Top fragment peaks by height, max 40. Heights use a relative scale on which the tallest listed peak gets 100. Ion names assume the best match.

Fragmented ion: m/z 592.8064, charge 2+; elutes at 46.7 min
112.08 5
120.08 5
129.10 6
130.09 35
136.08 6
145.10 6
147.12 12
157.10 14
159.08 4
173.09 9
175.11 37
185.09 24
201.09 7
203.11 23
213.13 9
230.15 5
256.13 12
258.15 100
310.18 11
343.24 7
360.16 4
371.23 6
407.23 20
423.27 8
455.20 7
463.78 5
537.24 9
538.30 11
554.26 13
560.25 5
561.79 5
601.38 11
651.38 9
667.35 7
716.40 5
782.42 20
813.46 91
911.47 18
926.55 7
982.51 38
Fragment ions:
- 982.51: y8
- 175.11: a2
- 130.09: y1-17
- 185.09: b2-18
- 203.11: b2
- 782.42: y6
- 911.47: y7
- 147.12: y1
- 256.13: b3-18
- 310.18: y2
- 538.30: y4
- 651.38: y5
- 423.27: y3
- 136.08: imm Y
- 129.10: y1-18
- 360.16: int MID
Candidates, best first:
  TTAEMIDLYK | near certain, 99%
Monoisotopic mass: 1183.5795 Da
Matched intensity: 43%
Bonds covered: 8 of 9
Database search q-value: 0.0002
Source protein: Enolase (eno, A0A1D2K5L8)
Species: Brochothrix thermosphacta
Measured neutral mass: 1183.598 Da

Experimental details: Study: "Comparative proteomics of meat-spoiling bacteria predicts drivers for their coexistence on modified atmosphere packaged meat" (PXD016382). Sample details: material: bacterial cells; medium: meat simulation medium; time: exponential growth phase. Protease: trypsin. The peptide ions were fragmented by HCD; the mass spectrometer was Q Exactive HF-X.